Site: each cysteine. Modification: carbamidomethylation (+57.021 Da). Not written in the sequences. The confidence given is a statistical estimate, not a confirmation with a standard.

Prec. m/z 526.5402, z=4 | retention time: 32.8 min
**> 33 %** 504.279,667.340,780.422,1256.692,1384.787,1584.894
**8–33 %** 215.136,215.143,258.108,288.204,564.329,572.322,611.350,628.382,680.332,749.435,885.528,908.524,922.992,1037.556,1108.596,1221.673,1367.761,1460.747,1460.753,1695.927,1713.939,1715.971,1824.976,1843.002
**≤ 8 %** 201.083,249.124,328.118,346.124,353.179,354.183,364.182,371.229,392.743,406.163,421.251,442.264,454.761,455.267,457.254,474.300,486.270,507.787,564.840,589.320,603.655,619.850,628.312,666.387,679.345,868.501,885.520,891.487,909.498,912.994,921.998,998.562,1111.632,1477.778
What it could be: {"LFEESLKEIETRPGSIVR": "secure"}
PTMs: none
Precursor mass error: -2.6 ppm
Species: Escherichia coli
Specificity: one end was not made by the enzyme
Matched peaks: 346.124 internal EES, 371.229 internal LKE, 392.743 y7++, 406.163 internal FEE, 474.300 y4+, 507.787 y9++, 564.329 y10++, 611.350 y6-NH3+, 619.850 y11-H2O++, 628.382 y6+, 749.435 y13++, 868.501 y8-NH3+, 885.528 y8+, 912.994 y16-H2O++, 921.998 y16++, 1256.692 y11+, 1367.761 y12-NH3+, 1384.787 y12+, 1584.894 y14+, 1695.927 y15-H2O+, 1713.939 y15+, 1824.976 y16-H2O+, 1843.002 y16+

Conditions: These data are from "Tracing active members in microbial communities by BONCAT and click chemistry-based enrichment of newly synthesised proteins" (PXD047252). The study's record names Saccharomyces cerevisiae and Escherichia coli str. K-12 substr. W3110. The sample: extract: newly synthesised protein eluate (amino acid-blocked streptavidin beads). Protein cleavage by trypsin. Analysis was carried out on Bruker Daltonics timsTOF series.